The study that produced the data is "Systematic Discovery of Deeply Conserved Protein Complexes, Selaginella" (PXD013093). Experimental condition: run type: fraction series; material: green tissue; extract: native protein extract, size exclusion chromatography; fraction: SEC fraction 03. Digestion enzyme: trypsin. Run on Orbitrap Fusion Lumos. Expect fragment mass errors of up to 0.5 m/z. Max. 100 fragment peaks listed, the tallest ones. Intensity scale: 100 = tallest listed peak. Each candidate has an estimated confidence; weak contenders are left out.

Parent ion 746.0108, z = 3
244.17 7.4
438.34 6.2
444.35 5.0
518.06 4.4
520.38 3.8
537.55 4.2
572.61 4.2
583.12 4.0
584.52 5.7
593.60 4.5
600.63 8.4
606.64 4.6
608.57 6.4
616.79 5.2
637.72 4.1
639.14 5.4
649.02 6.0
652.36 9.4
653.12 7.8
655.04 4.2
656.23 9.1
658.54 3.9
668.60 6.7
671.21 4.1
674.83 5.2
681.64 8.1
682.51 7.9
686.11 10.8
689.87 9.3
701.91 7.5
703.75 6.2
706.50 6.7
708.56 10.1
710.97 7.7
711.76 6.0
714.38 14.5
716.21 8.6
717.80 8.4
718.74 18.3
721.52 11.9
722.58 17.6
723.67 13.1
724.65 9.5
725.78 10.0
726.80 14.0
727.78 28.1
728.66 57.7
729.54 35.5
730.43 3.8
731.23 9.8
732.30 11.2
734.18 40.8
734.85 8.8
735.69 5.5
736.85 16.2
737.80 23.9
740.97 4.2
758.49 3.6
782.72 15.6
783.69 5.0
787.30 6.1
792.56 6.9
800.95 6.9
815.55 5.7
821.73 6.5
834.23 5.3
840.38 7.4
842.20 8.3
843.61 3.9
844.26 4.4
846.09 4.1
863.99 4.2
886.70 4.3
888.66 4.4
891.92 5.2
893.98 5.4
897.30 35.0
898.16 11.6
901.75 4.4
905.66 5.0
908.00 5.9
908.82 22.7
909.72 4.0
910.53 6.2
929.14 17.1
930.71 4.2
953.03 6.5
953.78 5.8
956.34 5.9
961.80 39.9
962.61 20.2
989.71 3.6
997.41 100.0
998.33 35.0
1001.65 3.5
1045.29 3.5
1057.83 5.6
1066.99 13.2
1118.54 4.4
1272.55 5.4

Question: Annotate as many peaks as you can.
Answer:
y4 438.34
y7 +IAV 721.52
y8 +A 792.56
y15^2 717.80
y16^2 +E 782.72
y18^2 +ND 897.30
y19^2 +E 961.80
y20^2 +A 997.41
b2 +NE 244.17
b6-NH3 656.23

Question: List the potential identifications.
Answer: {"NEAENDEAAEAGNEAIAVPHGK": "99%"}